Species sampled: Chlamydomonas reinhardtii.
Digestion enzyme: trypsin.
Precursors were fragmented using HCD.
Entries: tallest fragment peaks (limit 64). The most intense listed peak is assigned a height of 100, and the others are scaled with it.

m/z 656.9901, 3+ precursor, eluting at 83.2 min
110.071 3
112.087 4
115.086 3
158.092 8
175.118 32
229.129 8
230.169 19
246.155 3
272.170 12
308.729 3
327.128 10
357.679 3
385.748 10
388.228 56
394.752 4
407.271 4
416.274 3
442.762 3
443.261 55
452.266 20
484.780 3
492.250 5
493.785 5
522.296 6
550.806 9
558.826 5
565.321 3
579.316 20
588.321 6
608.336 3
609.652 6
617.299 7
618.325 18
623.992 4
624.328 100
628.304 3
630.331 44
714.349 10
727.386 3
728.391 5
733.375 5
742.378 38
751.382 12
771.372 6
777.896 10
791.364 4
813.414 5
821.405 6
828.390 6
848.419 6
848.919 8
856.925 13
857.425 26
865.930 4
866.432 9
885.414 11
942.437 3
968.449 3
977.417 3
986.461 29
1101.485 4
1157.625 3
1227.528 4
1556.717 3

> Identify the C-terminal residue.
It is arginine (R).

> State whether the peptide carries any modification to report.
The answer is yes: a TMT 6/10/11-plex tag on the N-terminus, a TMT 6/10/11-plex tag on K2 and phosphorylation on S4.

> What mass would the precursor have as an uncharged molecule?
(m/z − 1.00728) × 3 = 1967.948 Da.

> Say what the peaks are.
  175.118 y1 +R
  246.155 y2 +A
  388.228 y4 +AA
  617.299 y7 +GGD
  714.349 y8 +P
  357.679 y8 2+
  771.372 y9 +G
  828.390 y10 +G
  885.414 y11 +G
  986.461 y12 +T
  1101.485 y13 +D
  492.250 b5 2+
  628.304 b9 2+
  791.364 b13 2+
  158.092 y1-NH3
  229.129 y2-NH3
  968.449 y12-H2O
  1227.528 y15-H3PO4
  385.748 b4-H3PO4 2+
  443.261 b5-H3PO4 2+
  493.785 b6-H3PO4 2+
  522.296 b7-H3PO4 2+
  550.806 b8-H3PO4 2+
  1157.625 b9-H3PO4
  579.316 b9-H3PO4 2+
  742.378 b13-H3PO4 2+
  777.896 b14-H3PO4 2+
  813.414 b15-H3PO4 2+
  624.328 precursor-H3PO4 3+
  327.128 int. PGGD
  112.087 Imm-R-NH3
  230.169 tag ion

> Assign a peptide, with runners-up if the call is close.
[TMT6plex]-GK[TMT6plex]GS[Phospho]DTGGGPGGDAAAR
Probability correct: 0.99

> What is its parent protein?
Cilia- and flagella-associated protein 44 (CFAP44, A8J1V4), residues 989 to 1005 (shared; other genes: 1).

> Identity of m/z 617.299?
m/z 617.299 is identified as y7, representing the last 7 residues (GGDAAAR), charge 1+.